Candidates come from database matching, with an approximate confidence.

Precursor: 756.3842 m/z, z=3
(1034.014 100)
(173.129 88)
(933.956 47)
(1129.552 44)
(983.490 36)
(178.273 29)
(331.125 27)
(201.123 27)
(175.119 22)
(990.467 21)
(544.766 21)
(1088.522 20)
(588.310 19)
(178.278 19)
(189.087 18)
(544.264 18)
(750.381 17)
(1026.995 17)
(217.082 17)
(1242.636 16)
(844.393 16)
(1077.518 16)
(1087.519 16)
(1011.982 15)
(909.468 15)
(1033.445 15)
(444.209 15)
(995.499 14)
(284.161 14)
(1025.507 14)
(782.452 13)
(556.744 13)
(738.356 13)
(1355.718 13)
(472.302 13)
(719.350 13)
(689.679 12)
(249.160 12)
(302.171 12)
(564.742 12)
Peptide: SLTVNMEHLIGYNEDIYKK
How sure: high
Lower-ranked matches: none found
Molecular formula: C101H159N25O32S | Calculated mass: 2266.1304 Da | Mass error: +0.2 ppm | Share of listed intensity explained: 51% | Backbone bonds with an ion: 7 of 18 | Source protein: Minichromosome maintenance protein 5 (MCM5, P29496) | Position in protein: 60-78 | Neutral mass: 2266.131 Da | Peptide ends: one end was not made by the enzyme | Residues the ladder does not order: S1-L2, N5-H8, G11-Y12, N13-K19
Identified fragments: 173.129 [a2]; 201.123 [b2]; 284.161 [b3-H2O]; 302.171 [b3]; 689.679 [y17^3]; 750.381 [parent-H2O^3]; 909.468 [y7]; 933.956 [y15^2]; 983.490 [y16^2]; 1025.507 [b9]; 1034.014 [y17^2]; 1129.552 [y9]; 1242.636 [y10]; 1355.718 [y11]

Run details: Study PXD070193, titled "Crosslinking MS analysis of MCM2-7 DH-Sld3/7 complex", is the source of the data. Sample source (organism): Saccharomyces cerevisiae. The sample: run type: fraction series; material: purified MCM2-7 double hexamer-Sld3/Sld7 protein complex; treatment: BS3 crosslinking; dose: 5 mM BS3; extract: tryptic peptides, size exclusion enriched crosslinked peptides; fraction: SEC fraction 8. Proteolytic enzyme: trypsin. Instrument = Orbitrap Fusion Lumos.